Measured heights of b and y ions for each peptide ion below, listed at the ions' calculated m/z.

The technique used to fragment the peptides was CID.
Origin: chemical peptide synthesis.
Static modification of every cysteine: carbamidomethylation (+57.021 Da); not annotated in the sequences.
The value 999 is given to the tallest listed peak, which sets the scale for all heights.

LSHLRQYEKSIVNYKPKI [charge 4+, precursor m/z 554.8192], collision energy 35
[
162.4530; 1 = y(4)^3+
179.1284; 2 = y(3)^2+
201.1234; 102 = b(2)
203.1273; 20 = b(5)^3+
226.1368; 165 = b(4)^2+
243.1759; 41 = y(4)^2+
245.8135; 15 = b(6)^3+
260.1969; 40 = y(2)
300.1680; 51 = b(7)^3+
304.1874; 36 = b(5)^2+
324.7076; 47 = y(5)^2+
325.5393; 43 = y(8)^3+
338.1823; 122 = b(3)
343.1822; 53 = b(8)^3+
354.5500; 53 = y(9)^3+
357.2496; 231 = y(3)
368.2166; 84 = b(6)^2+
397.2483; 87 = y(10)^3+
431.2633; 150 = y(7)^2+
440.2625; 164 = y(11)^3+
449.7483; 132 = b(7)^2+
451.2664; 120 = b(4)
452.5858; 107 = b(11)^3+
485.3446; 194 = y(4)
485.6087; 194 = b(12)^3+
487.8053; 147 = y(8)^2+
494.6169; 93 = y(12)^3+
514.2696; 301 = b(8)^2+
523.6230; 427 = b(13)^3+
531.3213; 389 = y(9)^2+
537.3031; 885 = y(13)^3+
578.3171; 229 = b(9)^2+
589.3369; 227 = y(14)^3+
595.3688; 160 = y(10)^2+
607.3674; 122 = b(5)
620.6757; 168 = b(15)^3+
621.8331; 277 = b(10)^2+
627.0315; 489 = y(15)^3+
648.4079; 280 = y(5)
653.0267; 318 = b(16)^3+
659.8901; 201 = y(11)^2+
672.7178; 999 = y(16)^3+
678.3751; 229 = b(11)^2+
695.7250; 545 = b(17)^3+
727.9094; 160 = b(12)^2+
735.4260; 89 = b(6)
741.4218; 126 = y(12)^2+
762.4509; 377 = y(6)
784.9308; 64 = b(13)^2+
805.4510; 58 = y(13)^2+
861.5193; 130 = y(7)
866.4625; 152 = b(14)^2+
883.5016; 30 = y(14)^2+
898.4894; 37 = b(7)
930.5099; 266 = b(15)^2+
974.6033; 11 = y(8)
1008.5731; 10 = y(16)^2+
1027.5320; 79 = b(8)
1061.6354; 41 = y(9)
1155.6270; 11 = b(9)
1242.6589; 1 = b(10)
1355.7430; 5 = b(11)
1568.8544; 2 = b(13)
]

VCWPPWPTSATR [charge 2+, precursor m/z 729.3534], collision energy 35
[
260.1064; 206 = b(2)
276.1666; 15 = y(2)
347.2037; 32 = y(3)
434.2358; 31 = y(4)
446.1856; 325 = b(3)
458.2378; 31 = y(8)^2+
506.7642; 692 = y(9)^2+
535.2834; 9 = y(5)
543.2384; 65 = b(4)
599.8038; 466 = y(10)^2+
632.3362; 541 = y(6)
640.2912; 11 = b(5)
679.8192; 47 = y(11)^2+
818.4155; 33 = y(7)
826.3705; 407 = b(6)
915.4683; 161 = y(8)
923.4233; 5 = b(7)
1012.5211; 999 = y(9)
1024.4709; 8 = b(8)
1111.5029; 13 = b(9)
1182.5400; 17 = b(10)
1198.6003; 195 = y(10)
1283.5878; 23 = b(11)
]

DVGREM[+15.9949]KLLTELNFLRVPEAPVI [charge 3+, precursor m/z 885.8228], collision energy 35
[
272.1241; 1 = b(3)
279.1375; 1 = b(5)^2+
328.2231; 374 = y(3)
399.2602; 105 = y(4)
428.2252; 13 = b(4)
473.2448; 19 = b(8)^2+
497.3082; 13 = y(9)^2+
528.3028; 12 = y(5)
529.7868; 31 = b(9)^2+
557.2678; 21 = b(5)
580.3106; 33 = b(10)^2+
625.3555; 999 = y(6)
644.8319; 95 = b(11)^2+
684.4059; 33 = y(12)^2+
701.3740; 142 = b(12)^2+
704.3032; 46 = b(6)
724.4240; 323 = y(7)
758.3954; 49 = b(13)^2+
799.4510; 30 = y(14)^2+
831.9296; 234 = b(14)^2+
832.3982; 234 = b(7)
855.9931; 40 = y(15)^2+
880.5251; 40 = y(8)
912.5351; 7 = y(16)^2+
945.4822; 50 = b(8)
976.5826; 16 = y(17)^2+
993.6091; 203 = y(9)
1058.5663; 46 = b(9)
1064.5828; 53 = b(18)^2+
1114.6216; 21 = y(19)^2+
1140.6776; 84 = y(10)
1159.6140; 16 = b(10)
1192.6721; 19 = y(20)^2+
1213.1490; 11 = b(21)^2+
1254.7205; 159 = y(11)
1262.6832; 101 = b(22)^2+
1270.7170; 9 = y(22)^2+
1288.6566; 8 = b(11)
1367.8046; 32 = y(12)
1401.7406; 3 = b(12)
1496.8472; 10 = y(13)
1515.7836; 1 = b(13)
1597.8948; 7 = y(14)
1662.8519; 1 = b(14)
1710.9789; 2 = y(15)
]

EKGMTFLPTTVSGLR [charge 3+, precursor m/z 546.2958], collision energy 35
[
158.0868; 8 = b(3)^2+
173.1159; 9 = y(3)^2+
175.1190; 28 = y(1)
216.6319; 8 = y(4)^2+
223.6070; 2 = b(4)^2+
258.1448; 18 = b(2)
266.1661; 13 = y(5)^2+
274.1309; 10 = b(5)^2+
288.2030; 38 = y(2)
315.1663; 6 = b(3)
316.6899; 14 = y(6)^2+
345.2245; 246 = y(3)
347.6651; 21 = b(6)^2+
367.2138; 15 = y(7)^2+
404.2071; 161 = b(7)^2+
415.7402; 999 = y(8)^2+
432.2565; 492 = y(4)
446.2068; 48 = b(4)
452.7335; 51 = b(8)^2+
472.2822; 131 = y(9)^2+
503.2573; 169 = b(9)^2+
531.3250; 329 = y(5)
553.7812; 29 = b(10)^2+
596.3402; 34 = y(11)^2+
603.3154; 313 = b(11)^2+
632.3726; 209 = y(6)
646.8314; 298 = b(12)^2+
661.8605; 78 = y(12)^2+
675.3421; 36 = b(13)^2+
690.3712; 40 = y(13)^2+
694.3229; 160 = b(6)
731.8842; 32 = b(14)^2+
754.4187; 21 = y(14)^2+
807.4069; 735 = b(7)
830.4730; 582 = y(8)
904.4597; 7 = b(8)
943.5571; 5 = y(9)
1005.5074; 19 = b(9)
1106.5551; 5 = b(10)
]

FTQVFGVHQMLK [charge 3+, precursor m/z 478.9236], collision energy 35
[
147.1128; 21 = y(1)
196.1223; 1 = y(3)^2+
249.1234; 275 = b(2)
260.1516; 13 = y(4)^2+
260.1969; 13 = y(2)
328.6811; 85 = y(5)^2+
377.1819; 48 = b(3)
378.2153; 27 = y(6)^2+
391.2374; 27 = y(3)
406.7260; 104 = y(7)^2+
458.7374; 77 = b(8)^2+
476.2504; 1 = b(4)
480.2602; 12 = y(8)^2+
519.2960; 42 = y(4)
522.7667; 5 = b(9)^2+
529.7944; 390 = y(9)^2+
588.2869; 7 = b(10)^2+
593.8237; 999 = y(10)^2+
623.3188; 19 = b(5)
644.3475; 670 = y(11)^2+
644.8290; 670 = b(11)^2+
656.3549; 86 = y(5)
680.3402; 10 = b(6)
755.4233; 11 = y(6)
779.4086; 11 = b(7)
812.4447; 49 = y(7)
916.4676; 1 = b(8)
959.5131; 55 = y(8)
1058.5815; 7 = y(9)
1175.5667; 1 = b(10)
]

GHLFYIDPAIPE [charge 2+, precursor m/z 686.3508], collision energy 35
[
195.0876; 1 = b(2)
245.1132; 510 = y(2)
308.1717; 2 = b(3)
358.1973; 8 = y(3)
366.1974; 1 = b(6)^2+
429.2344; 1 = y(4)
455.2401; 4 = b(4)
472.2372; 2 = b(8)^2+
526.2871; 30 = y(5)
564.2979; 30 = b(10)^2+
612.8242; 42 = b(11)^2+
618.3035; 6 = b(5)
641.3141; 48 = y(6)
657.8401; 8 = y(11)^2+
731.3875; 51 = b(6)
754.3981; 5 = y(7)
846.4145; 37 = b(7)
917.4615; 5 = y(8)
943.4672; 1 = b(8)
1014.5043; 18 = b(9)
1064.5299; 2 = y(9)
1127.5884; 999 = b(10)
1224.6411; 1 = b(11)
]

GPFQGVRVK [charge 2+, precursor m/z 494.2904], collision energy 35
[
147.1128; 23 = y(1)
155.0815; 88 = b(2)
246.1812; 57 = y(2)
251.1790; 1 = y(4)^2+
279.6897; 1 = y(5)^2+
302.1499; 145 = b(3)
343.7190; 34 = y(6)^2+
371.7034; 50 = b(7)^2+
402.2823; 299 = y(3)
417.2532; 220 = y(7)^2+
421.2376; 37 = b(8)^2+
430.2085; 250 = b(4)
465.7796; 154 = y(8)^2+
487.2299; 16 = b(5)
501.3507; 101 = y(4)
558.3722; 999 = y(5)
586.2984; 27 = b(6)
686.4308; 543 = y(6)
742.3995; 148 = b(7)
833.4992; 239 = y(7)
841.4679; 188 = b(8)
]

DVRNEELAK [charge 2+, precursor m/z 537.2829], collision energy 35
[
215.1026; 3 = b(2)
218.1499; 36 = y(2)
243.1270; 1 = b(4)^2+
295.1632; 1 = y(5)^2+
307.6483; 1 = b(5)^2+
331.2340; 48 = y(3)
352.1847; 1 = y(6)^2+
371.2037; 8 = b(3)
372.1696; 8 = b(6)^2+
428.7116; 9 = b(7)^2+
430.2352; 24 = y(7)^2+
460.2766; 33 = y(4)
464.2302; 4 = b(8)^2+
479.7694; 999 = y(8)^2+
485.2467; 9 = b(4)
589.3192; 4 = y(5)
614.2892; 44 = b(5)
703.3621; 17 = y(6)
743.3318; 108 = b(6)
856.4159; 104 = b(7)
859.4632; 4 = y(7)
927.4531; 166 = b(8)
958.5316; 1 = y(8)
]

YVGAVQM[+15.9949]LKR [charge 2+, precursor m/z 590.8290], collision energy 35
[
175.1190; 43 = y(1)
263.1390; 136 = b(2)
303.2139; 46 = y(2)
320.1605; 94 = b(3)
346.1996; 22 = y(5)^2+
391.1976; 106 = b(4)
395.7338; 34 = y(6)^2+
416.2980; 45 = y(3)
431.2524; 53 = y(7)^2+
459.7631; 999 = y(8)^2+
490.2660; 109 = b(5)
509.2973; 145 = y(9)^2+
563.3334; 102 = y(4)
618.3246; 20 = b(6)
691.3920; 304 = y(5)
765.3600; 19 = b(7)
790.4604; 268 = y(6)
861.4975; 25 = y(7)
878.4440; 63 = b(8)
918.5189; 701 = y(8)
1006.5390; 92 = b(9)
1017.5873; 15 = y(9)
]

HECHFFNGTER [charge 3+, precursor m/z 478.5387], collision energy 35
[
175.1190; 64 = y(1)
203.1082; 2 = y(3)^2+
214.0733; 6 = b(3)^2+
267.1088; 221 = b(2)
282.6028; 324 = b(4)^2+
304.1616; 32 = y(2)
356.1370; 629 = b(5)^2+
362.1747; 38 = y(6)^2+
405.2092; 51 = y(3)
427.1394; 118 = b(3)
429.6712; 475 = b(6)^2+
435.7089; 167 = y(7)^2+
462.2307; 370 = y(4)
486.6927; 152 = b(7)^2+
504.2383; 67 = y(8)^2+
515.2034; 85 = b(8)^2+
564.1984; 939 = b(4)
576.2736; 999 = y(5)
584.2537; 258 = y(9)^2+
630.2485; 103 = b(10)^2+
648.7750; 193 = y(10)^2+
711.2668; 152 = b(5)
723.3420; 721 = y(6)
858.3351; 46 = b(6)
870.4105; 129 = y(7)
972.3781; 2 = b(7)
1007.4694; 4 = y(8)
1029.3995; 2 = b(8)
1130.4473; 1 = b(9)
]

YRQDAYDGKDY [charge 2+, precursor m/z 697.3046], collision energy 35
[
297.1081; 37 = y(2)
299.1294; 1 = y(5)^2+
317.6508; 2 = b(5)^2+
320.1717; 30 = b(2)
399.1825; 1 = b(6)^2+
416.1796; 23 = y(7)^2+
425.2031; 31 = y(3)
448.2303; 18 = b(3)
456.6960; 4 = b(7)^2+
482.2245; 219 = y(4)
485.2067; 5 = b(8)^2+
537.7224; 1 = y(9)^2+
549.2542; 65 = b(9)^2+
563.2573; 270 = b(4)
606.7676; 999 = b(10)^2+
615.7729; 151 = y(10)^2+
634.2944; 150 = b(5)
760.3148; 40 = y(6)
797.3577; 248 = b(6)
831.3519; 129 = y(7)
912.3846; 611 = b(7)
946.3788; 10 = y(8)
969.4061; 217 = b(8)
1074.4375; 12 = y(9)
1097.5011; 102 = b(9)
1212.5280; 4 = b(10)
1230.5386; 2 = y(10)
]